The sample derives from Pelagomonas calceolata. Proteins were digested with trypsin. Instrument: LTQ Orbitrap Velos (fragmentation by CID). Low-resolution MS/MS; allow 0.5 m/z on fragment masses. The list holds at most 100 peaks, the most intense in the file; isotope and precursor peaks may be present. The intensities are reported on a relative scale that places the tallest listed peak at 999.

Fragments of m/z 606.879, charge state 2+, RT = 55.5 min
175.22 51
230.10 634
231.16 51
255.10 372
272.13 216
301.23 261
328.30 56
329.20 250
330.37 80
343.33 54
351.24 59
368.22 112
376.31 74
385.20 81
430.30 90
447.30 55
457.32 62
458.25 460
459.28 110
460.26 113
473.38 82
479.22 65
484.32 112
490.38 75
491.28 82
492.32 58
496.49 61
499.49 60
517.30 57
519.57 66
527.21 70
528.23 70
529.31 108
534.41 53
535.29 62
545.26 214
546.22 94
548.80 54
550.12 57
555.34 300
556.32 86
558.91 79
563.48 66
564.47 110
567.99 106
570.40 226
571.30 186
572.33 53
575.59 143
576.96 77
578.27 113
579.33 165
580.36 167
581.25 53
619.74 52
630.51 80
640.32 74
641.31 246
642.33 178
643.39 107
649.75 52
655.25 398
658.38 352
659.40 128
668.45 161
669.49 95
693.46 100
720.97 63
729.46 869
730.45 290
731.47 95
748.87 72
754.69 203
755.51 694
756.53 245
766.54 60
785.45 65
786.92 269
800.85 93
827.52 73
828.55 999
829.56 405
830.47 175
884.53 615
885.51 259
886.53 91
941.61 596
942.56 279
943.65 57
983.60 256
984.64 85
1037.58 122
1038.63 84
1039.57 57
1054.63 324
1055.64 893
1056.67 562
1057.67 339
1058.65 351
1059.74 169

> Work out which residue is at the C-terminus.
R, arginine.

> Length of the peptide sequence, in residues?
9 residues in total.

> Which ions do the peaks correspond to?
y1: 175.22
y2: 272.13
a1: 301.23
b1: 329.20
y3-NH3: 368.22
y3: 385.20
a2: 430.30
b2: 458.25
b2 M+1: 459.28
y4: 484.32
a3: 517.30
b3-H2O: 527.21
b3: 545.26
b3 M+1: 546.22
y5: 555.34
y5 M+1: 556.32
b4-H2O: 640.32
b4: 658.38
b4 M+1: 659.40
y6: 668.45
b5: 729.46
b5 M+1: 730.45
y7: 755.51
y7 M+1: 756.53
b6: 828.55
b6 M+1: 829.56
y8: 884.53
y8 M+1: 885.51
b7: 941.61
b7 M+1: 942.56

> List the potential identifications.
  [TMT6plex]-VESLAVLPR (0.99)

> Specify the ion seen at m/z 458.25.
The ion b2 gives the peak at m/z 458.25; it corresponds to the first 2 residues (VE), charge 1+.

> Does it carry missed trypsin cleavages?
None were missed.

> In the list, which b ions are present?
b1, b2, b3, b4, b5, b6 and b7.

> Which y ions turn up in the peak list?
y1, y2, y3, y4, y5, y6, y7 and y8.